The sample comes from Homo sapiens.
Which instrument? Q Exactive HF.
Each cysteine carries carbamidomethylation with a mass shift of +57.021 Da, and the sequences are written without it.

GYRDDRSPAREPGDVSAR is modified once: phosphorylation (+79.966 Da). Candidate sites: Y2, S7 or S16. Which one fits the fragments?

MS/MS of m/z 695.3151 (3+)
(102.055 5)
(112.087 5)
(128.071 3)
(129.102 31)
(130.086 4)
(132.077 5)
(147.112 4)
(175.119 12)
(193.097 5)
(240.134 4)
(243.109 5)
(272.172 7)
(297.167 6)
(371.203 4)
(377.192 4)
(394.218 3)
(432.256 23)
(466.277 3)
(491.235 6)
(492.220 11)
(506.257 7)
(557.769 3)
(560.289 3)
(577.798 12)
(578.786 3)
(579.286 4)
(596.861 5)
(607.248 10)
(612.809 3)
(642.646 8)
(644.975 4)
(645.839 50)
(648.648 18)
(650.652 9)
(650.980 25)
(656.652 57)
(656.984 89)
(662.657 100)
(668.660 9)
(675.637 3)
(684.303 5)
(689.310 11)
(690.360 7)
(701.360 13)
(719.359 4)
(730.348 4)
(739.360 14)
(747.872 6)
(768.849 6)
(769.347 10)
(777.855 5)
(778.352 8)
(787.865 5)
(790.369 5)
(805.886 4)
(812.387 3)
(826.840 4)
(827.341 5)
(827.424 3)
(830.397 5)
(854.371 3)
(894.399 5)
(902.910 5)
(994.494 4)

Supporting ion data: b_4 at 492.220, b_5 at 607.248 and y_13++ at 739.360. Fit: S7, not Y2. Looking at y_4 at 432.256, y_11++ at 577.798 and y_7 at 701.360, the match is with S7, not with S16. Answer: S7 (GYRDDRS(ph)PAREPGDVSAR).

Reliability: very strong
Peaks accounted for: y_1 +R 175.119, y_4 +VSA 432.256, y_7 +PGD 701.360, y_8 +E 830.397, y_11++ +PAR 577.798, y_13++ +RS(ph) 739.360, y_15++ +DD 854.371, b_3 +GYR 377.192, b_4 +D 492.220, b_5 +D 607.248, b_13++ 769.347, b_14++ +D 826.840, y_8-H2O 812.387, y_13-H3PO4++ 690.360, y_13-H2O++ 730.348, y_14-H3PO4++ 747.872, y_14-H2O++ 787.865, b_10-H3PO4++ 578.786, b_14-H3PO4++ 777.855, a_2 193.097, precursor-H3PO4+++ 662.657, precursor-H2O+++ 689.310, imm. E 102.055, imm. R-NH3 112.087, b_10-H3PO4++ isotope 579.286, b_14-H3PO4++ isotope 778.352, b_14++ isotope 827.341